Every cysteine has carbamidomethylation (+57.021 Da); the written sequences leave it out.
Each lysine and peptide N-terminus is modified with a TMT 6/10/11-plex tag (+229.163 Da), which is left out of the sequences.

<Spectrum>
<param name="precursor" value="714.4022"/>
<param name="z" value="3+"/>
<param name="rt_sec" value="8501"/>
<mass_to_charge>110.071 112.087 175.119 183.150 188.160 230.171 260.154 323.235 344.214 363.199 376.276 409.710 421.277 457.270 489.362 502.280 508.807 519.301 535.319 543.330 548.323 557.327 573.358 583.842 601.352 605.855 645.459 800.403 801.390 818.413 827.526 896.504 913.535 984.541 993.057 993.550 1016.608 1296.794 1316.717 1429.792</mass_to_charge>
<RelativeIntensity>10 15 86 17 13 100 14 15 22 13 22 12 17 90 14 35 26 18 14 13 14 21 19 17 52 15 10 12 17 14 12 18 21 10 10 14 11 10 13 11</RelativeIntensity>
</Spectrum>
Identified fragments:
112.087: imm R-NH3
175.119: y1
230.171: whole tag
260.154: y4++
409.710: y7++
457.270: b6++
519.301: y4
548.323: b8-H2O++
557.327: b8++
605.855: b9++
800.403: y7-H2O
801.390: y7-NH3
818.413: y7
896.504: b6-NH3
913.535: b6
Putative peptide: IGRIEDVTPIPSDSTRR (0.90)
Modified residues: only the fixed ones; Molecular formula: C88[13C]4H158N27[15N]O30; Calculated monoisotopic mass: 2140.1803 Da; Mass error: +2.1 ppm; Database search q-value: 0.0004; From protein: Small ribosomal subunit protein uS11 (Rps14, P62264); Protein's organism: Mus musculus; Order not fixed by the main ion series: I1-D6, V7-T8, P11-D13, S14-R16
Probably co-isolated: NTGVILANDANADRLK, charge 3, m/z 715.08; its peaks: y1 376.276, y2 489.362, b3 502.280, b4 601.352, y3 645.459, y7 1016.608, y10 1316.717, y11 1429.792

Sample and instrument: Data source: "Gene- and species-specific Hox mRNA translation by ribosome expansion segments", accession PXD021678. The sample was taken from Mus musculus. Experimental condition: strain: C3H/10T1/2; material: cell lysate; extract: 4xS1m aptamer RNA pulldown, RNase A eluate. The peptides come from proteins digested with trypsin. The spectra come from LTQ Orbitrap Elite, and fragmentation was by HCD.